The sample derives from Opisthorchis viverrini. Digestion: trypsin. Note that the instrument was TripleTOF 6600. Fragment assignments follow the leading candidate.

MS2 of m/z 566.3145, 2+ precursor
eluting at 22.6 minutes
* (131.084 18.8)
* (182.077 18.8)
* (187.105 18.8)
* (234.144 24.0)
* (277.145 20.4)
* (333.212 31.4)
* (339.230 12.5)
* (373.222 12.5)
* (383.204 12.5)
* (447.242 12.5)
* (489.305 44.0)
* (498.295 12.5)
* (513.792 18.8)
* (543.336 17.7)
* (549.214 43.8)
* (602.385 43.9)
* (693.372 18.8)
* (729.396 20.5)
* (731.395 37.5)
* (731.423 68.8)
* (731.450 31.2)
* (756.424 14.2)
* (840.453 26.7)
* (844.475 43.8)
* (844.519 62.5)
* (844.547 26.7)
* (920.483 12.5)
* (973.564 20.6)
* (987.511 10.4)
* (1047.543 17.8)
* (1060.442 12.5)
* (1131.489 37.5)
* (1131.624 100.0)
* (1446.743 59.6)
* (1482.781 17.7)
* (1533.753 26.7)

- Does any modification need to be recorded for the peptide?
  None.

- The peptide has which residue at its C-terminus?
  Lysine, written K.

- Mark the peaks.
  a2 (131.084), y2 (234.144), y3 (333.212), b4-H2O (383.204), y5 (489.305), y6 (602.385), y7 (731.423), y8 (844.519), y9 (973.564), p (1131.624)

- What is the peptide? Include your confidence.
  - ASELEIGVVSK (confident, 99%)